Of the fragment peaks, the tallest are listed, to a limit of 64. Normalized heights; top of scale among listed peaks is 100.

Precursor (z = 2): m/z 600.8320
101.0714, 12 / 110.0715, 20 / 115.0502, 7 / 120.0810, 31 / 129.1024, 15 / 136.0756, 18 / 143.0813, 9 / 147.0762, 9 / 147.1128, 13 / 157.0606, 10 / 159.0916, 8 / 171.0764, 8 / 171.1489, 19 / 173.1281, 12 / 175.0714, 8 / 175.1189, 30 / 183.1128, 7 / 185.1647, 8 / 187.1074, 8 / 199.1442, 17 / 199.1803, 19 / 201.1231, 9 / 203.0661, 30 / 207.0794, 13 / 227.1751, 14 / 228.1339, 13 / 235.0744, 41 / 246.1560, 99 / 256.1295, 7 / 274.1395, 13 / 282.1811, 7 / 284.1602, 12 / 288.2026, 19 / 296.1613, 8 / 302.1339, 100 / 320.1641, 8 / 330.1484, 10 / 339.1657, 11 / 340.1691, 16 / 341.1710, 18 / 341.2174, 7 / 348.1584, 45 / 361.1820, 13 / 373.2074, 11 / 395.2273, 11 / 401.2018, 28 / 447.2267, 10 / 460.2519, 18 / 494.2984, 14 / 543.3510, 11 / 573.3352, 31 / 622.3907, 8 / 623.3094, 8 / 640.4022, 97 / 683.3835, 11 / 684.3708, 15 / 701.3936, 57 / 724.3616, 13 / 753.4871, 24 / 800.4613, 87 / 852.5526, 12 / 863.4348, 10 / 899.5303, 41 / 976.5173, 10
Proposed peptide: SDVVVQIVDAR, 0.99
Molecular formula: C51H89N15O18
Calculated monoisotopic mass: 1199.6510 Da
Bonds covered: 9 of 10
From protein: Large subunit GTPase 1 homolog (Ns3, Q9W590)
Location: 175-185
Taxon: Drosophila melanogaster
Observed mass: 1199.649 Da
Residues whose order the peaks leave open: S1-D2
Peak annotations:
  302.1339 b3
  246.1560 y2
  800.4613 y7
  701.3936 y6
  899.5303 y8
  573.3352 y5
  203.0661 b2
  175.1189 y1
  401.2018 b4
  171.1489 VV-CO internal
  460.2519 y4
  199.1442 VV internal
  684.3708 y6-NH3
  228.1339 VQ internal
  274.1395 a3
  361.1820 y3
  101.0714 immonium Q
  683.3835 y6-H2O
  373.2074 a4
  175.0714 a2
  341.2174 VQI internal

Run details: Species of origin: Drosophila melanogaster. The protease used was trypsin. For these measurements the instrument was Q Exactive and fragmentation was done by HCD.